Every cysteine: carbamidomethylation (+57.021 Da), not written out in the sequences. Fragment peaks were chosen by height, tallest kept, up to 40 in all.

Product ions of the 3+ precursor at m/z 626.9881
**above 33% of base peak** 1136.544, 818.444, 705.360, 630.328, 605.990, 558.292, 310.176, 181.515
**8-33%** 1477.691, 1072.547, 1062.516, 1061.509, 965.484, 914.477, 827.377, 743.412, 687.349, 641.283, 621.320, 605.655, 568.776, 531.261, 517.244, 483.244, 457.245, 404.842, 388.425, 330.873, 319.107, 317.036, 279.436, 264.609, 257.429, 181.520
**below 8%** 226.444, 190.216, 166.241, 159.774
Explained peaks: 310.176 y2, 319.107 int GGGM(ox), 457.245 y3, 483.244 y7^2+, 517.244 b4, 531.261 b10^2+, 558.292 y4, 568.776 y10^2+, 605.655 p-64^3+, 605.990 p-64^3+ M+1, 630.328 b5, 687.349 y5-18, 705.360 y5, 743.412 b6, 818.444 y6, 914.477 b9, 965.484 y7, 1061.509 b10, 1062.516 b10 M+1, 1072.547 y10-64, 1136.544 y10
Interpretation: CDKIIIGGGM(ox)IFTFYK
Match confidence: very high
PTMs: oxidation on M10
Elemental formula: C87H135N19O23S2
Calculated monoisotopic mass: 1877.9420 Da
Precursor mass error: +0.3 ppm
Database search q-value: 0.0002

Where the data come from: The sample comes from Chlamydomonas reinhardtii. Experimental condition: strain: CC-4422 (dhc1b-3, mt+); genotype: dhc1b-3 temperature-sensitive dynein-2 heavy chain mutant; material: cilia; treatment: 34 °C for 10 hours, in situ DSSO cross-linking; medium: Tris-acetate-phosphate (TAP); extract: DSSO cross-linked peptides, size exclusion chromatography fraction; fraction: SEC C4. The proteins had been digested by trypsin. The spectra were recorded on Orbitrap Eclipse.